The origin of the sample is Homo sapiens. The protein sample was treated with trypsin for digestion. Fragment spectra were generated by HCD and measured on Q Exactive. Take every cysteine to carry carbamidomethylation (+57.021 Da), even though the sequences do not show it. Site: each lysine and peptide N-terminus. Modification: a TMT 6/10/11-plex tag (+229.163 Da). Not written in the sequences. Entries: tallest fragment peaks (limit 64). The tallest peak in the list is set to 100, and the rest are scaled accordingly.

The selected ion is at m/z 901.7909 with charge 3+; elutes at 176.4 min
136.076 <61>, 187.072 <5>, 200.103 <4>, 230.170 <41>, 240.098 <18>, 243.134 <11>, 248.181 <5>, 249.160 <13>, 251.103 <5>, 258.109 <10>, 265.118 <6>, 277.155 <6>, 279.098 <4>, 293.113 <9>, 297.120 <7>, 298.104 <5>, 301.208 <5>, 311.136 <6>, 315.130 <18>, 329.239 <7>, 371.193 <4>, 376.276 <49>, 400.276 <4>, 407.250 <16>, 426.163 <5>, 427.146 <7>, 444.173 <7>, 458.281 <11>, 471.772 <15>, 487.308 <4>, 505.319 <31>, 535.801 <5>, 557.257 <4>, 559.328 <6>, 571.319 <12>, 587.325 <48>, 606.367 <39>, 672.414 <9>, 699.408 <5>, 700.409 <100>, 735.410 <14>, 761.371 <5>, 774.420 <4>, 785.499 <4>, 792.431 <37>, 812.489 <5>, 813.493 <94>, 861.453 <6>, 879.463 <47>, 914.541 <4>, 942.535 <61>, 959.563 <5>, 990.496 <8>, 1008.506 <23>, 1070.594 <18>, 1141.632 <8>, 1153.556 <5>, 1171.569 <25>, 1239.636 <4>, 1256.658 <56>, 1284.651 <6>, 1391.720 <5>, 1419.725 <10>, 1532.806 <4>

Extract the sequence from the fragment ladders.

Charge 3+ and m/z 901.7909 put the neutral mass of the precursor at 2702.351 Da.

Stepping through the y ions from the C-terminus, beginning from water plus a proton (19.018):
y1 376.276: +357.258 = K(+229.16)
y2 505.319: +129.043 = E
y3 606.367: +101.048 = T
y4 735.410: +129.043 = E
y5 792.431: +57.021 = G
y6 879.463: +87.032 = S
y7 1008.506: +129.043 = E
y8 1171.569: +163.063 = Y
y9 1284.651: +113.082 = L/I
Beyond the last y ion, up to the whole peptide (MH+): 1418.71 = a stretch that the mass alone does not identify

b-ion ladder, read starting at the N-terminus, from a single proton (1.007):
b1 329.239: +328.232 = V with the terminal +229.16
b2 458.281: +129.042 = E
b3 587.325: +129.044 = E
b4 700.409: +113.084 = L/I
b5 813.493: +113.084 = L/I
b6 942.535: +129.042 = E
b7 1070.594: +128.059 = Q
b8 1141.632: +71.038 = A
b9 1256.658: +115.026 = D
b10 1419.725: +163.067 = Y
b11 1532.806: +113.081 = L/I

Peptide matched to the spectrum: VEEILEQADYLYESGETEK, computed mass 2702.358 Da. The ladders do not distinguish L from I.

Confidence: 0.99
Labelled peaks:
- 136.076: immonium Y
- 187.072: int AD
- 200.103: int QA
- 230.170: cleaved tag
- 240.098: int EQ-H2O
- 243.134: int EI
- 249.160: int YL-CO
- 251.103: int DY-CO
- 258.109: int EQ
- 265.118: int YE-CO
- 277.155: int YL
- 279.098: int DY
- 293.113: int YE
- 315.130: int QAD
- 329.239: b1+
- 371.193: int LEQ
- 376.276: y1+
- 444.173: int EQAD
- 458.281: b2+
- 487.308: y2-H2O+
- 505.319: y2+
- 559.328: a3+
- 587.325: b3+
- 606.367: y3+
- 672.414: a4+
- 700.409: b4+
- 735.410: y4+
- 774.420: y5-H2O+
- 785.499: a5+
- 792.431: y5+
- 813.493: b5+
- 861.453: y6-H2O+
- 879.463: y6+
- 914.541: a6+
- 942.535: b6+
- 990.496: y7-H2O+
- 1008.506: y7+
- 1070.594: b7+
- 1141.632: b8+
- 1153.556: y8-H2O+
- 1171.569: y8+
- 1239.636: b9-NH3+
- 1256.658: b9+
- 1284.651: y9+
- 1391.720: a10+
- 1419.725: b10+
- 1532.806: b11+